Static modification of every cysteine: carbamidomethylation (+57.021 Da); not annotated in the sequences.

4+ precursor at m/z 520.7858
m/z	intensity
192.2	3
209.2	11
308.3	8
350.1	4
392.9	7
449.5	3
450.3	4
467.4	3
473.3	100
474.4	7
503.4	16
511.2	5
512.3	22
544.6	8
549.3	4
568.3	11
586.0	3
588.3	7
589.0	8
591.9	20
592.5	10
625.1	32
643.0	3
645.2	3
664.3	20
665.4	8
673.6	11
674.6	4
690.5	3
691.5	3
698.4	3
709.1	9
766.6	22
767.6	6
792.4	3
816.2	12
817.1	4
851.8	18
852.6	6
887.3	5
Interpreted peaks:
- b2+, 209.2
- b3+, 308.3
- b5+, 450.3
- y12+++, 473.3
- y14+++, 544.6
- b6+, 549.3
- y15+++, 568.3
- y16+++, 591.9
- y17+++, 625.1
- y10++, 645.2
- b7+, 664.3
- b7+ iso1, 665.4
- y11++, 673.6
- y5+, 698.4
- y12++, 709.1
- y13++, 766.6
- b9+, 792.4
- y14++, 816.2
- y15++, 851.8
- y16++, 887.3
Ranking:
1) AHVAAVDAGIHQLVSHWLR | 0.99
Mods: none
Chemical formula: C94H146N30O24
Theoretical neutral mass: 2079.1126 Da
Error: +0.7 ppm
Bonds covered: 9 of 18
Protein: Lipoxygenase (KP509_38G012900, A0A8T2Q1X5)
Residues: 541-559
Protein's organism: Ceratopteris richardii
Order taken from the database: A1-H2, I10-V14, S15-R19

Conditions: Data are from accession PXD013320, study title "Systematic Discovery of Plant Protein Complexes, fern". Sample species: Ceratopteris richardii. Conditions of this sample: run type: fraction series; material: frond extract; extract: native extract, size exclusion chromatography. The enzyme used for digestion was trypsin. What were the spectra measured on? Orbitrap Fusion. Low-resolution MS/MS; allow 0.5 m/z on fragment masses.